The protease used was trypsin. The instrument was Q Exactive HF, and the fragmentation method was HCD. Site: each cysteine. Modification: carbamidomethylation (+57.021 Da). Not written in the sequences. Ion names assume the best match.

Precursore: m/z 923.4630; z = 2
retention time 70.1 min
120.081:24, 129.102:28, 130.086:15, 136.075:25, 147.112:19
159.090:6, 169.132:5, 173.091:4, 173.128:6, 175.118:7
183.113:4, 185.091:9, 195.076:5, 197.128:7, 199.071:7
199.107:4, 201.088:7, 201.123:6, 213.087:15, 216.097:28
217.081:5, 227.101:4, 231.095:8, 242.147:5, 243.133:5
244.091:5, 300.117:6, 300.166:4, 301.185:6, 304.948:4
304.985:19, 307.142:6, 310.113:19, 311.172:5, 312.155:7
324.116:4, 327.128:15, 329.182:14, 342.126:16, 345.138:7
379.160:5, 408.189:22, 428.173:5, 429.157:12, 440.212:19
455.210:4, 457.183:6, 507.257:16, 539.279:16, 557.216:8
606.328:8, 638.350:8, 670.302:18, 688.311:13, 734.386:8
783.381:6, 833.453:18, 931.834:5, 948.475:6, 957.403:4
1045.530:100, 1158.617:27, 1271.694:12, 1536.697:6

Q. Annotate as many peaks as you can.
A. [(147.11, "y1 +K"), (307.14, "y2 +C"), (408.19, "y3 +T"), (507.26, "y4 +V"), (606.33, "y5 +V"), (734.39, "y7 +GA"), (833.45, "y8 +V"), (948.48, "y9 +D"), (1045.53, "y10 +P"), (1158.62, "y11 +L"), (1271.69, "y12 +L"), (231.10, "b2 +ET"), (688.31, "b6"), (129.10, "y1-H2O"), (130.09, "y1-NH3"), (213.09, "b2-H2O"), (342.13, "b3-H2O"), (429.16, "b4-H2O"), (557.22, "b5-H2O"), (670.30, "b6-H2O"), (783.38, "b7-H2O"), (173.13, "VT-CO internal"), (183.11, "VT-H2O internal"), (199.07, "ES-H2O internal"), (201.12, "VT internal"), (216.10, "SQ internal"), (217.08, "ES internal"), (242.15, "QL internal"), (311.17, "SQL-H2O internal"), (312.16, "PDV internal"), (327.13, "ESQ-H2O internal"), (329.18, "SQL internal"), (345.14, "ESQ internal"), (440.21, "PDVGA internal"), (539.28, "PDVGAV internal")]

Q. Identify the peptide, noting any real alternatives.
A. ETESQLLPDVGAVVTCK
ID confidence: confident

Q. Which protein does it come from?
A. Exosome complex component CSL4 (Exosc1, Q9DAA6), residues 58 to 74.

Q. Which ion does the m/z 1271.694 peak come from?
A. m/z 1271.694, ion y12, the last 12 residues (LLPDVGAVVTCK), charge 1+.

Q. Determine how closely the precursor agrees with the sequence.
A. Calculated m/z: 923.4668; error: -4.1 ppm.